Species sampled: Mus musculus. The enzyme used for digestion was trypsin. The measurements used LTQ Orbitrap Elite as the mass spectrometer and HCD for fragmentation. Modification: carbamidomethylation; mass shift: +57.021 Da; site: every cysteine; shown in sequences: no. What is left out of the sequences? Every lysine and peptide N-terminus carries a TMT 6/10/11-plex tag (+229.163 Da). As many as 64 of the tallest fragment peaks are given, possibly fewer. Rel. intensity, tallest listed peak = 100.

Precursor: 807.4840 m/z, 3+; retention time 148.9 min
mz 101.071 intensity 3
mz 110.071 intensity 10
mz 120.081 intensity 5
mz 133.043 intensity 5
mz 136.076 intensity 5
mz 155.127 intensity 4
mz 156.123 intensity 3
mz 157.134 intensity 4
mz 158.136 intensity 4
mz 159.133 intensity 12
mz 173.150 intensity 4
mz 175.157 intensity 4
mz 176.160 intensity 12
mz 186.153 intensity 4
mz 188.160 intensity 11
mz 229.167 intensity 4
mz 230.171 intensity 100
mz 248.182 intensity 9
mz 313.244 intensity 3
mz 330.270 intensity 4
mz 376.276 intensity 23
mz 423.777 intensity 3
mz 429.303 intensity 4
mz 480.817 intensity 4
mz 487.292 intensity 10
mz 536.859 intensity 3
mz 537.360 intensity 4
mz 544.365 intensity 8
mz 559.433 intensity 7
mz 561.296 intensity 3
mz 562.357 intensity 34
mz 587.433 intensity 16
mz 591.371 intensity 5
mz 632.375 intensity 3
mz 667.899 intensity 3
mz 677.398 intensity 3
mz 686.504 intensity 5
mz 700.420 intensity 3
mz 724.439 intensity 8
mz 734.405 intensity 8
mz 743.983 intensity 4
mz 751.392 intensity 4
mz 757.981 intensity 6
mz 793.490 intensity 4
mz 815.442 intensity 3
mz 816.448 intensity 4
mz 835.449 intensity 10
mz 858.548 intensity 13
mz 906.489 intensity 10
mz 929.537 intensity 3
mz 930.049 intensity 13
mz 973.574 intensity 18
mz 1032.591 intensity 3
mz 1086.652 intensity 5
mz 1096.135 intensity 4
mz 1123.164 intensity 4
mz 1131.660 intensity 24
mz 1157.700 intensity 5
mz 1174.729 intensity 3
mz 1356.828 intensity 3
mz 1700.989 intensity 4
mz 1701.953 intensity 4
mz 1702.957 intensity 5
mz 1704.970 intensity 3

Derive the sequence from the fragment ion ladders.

Precursor m/z 807.4840, charge 3+, neutral mass 2419.430 Da.

y series, C-terminal end first, starting from the mass of water plus a proton (19.018):
y1 376.276: +357.258 = K(+229.16)
y2 562.357: +186.081 = W
y4 734.405: +172.048 = perhaps D + G (order unknown)
y5 835.449: +101.044 = T
y6 906.489: +71.040 = A
From the last y ion to the intact peptide (MH+): 1513.95 = a gap, not read here

b-ion ladder, read starting at the N-terminus, from a single proton (1.007):
b1 587.433: +586.426 = K(+229.16) with the terminal +229.16
b2 686.504: +99.071 = V
b4 858.548: +172.044 = perhaps D + G (order unknown)
b5 973.574: +115.026 = D
b6 1086.652: +113.078 = L/I
b7 1157.700: +71.048 = A

Given the precursor mass, the b ion at 1157.700 and the y ion at 906.489 break bonds that are 357.26 apart: K(+229.16)

Sequence with mass gaps: KV(172.044 Da)DLAKAT(172.048 Da)WK. Read L as L or I.

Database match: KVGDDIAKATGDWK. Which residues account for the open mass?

GD weighs 172.048, for the gap of 172.044.
GD weighs 172.048, for the gap of 172.048.
Its calculated mass is 2419.425 Da, and the precursor gives 2419.430.

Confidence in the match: secure
Assignments:
230.171 cleaved tag
376.276 y1
487.292 b5++
559.433 a1
562.357 y2
587.433 b1
632.375 y7++
667.899 y8++
686.504 b2
724.439 y9++
734.405 y4
757.981 b8++
793.490 b9++
835.449 y5
858.548 b4
906.489 y6
930.049 b12++
973.574 b5
1086.652 b6
1157.700 b7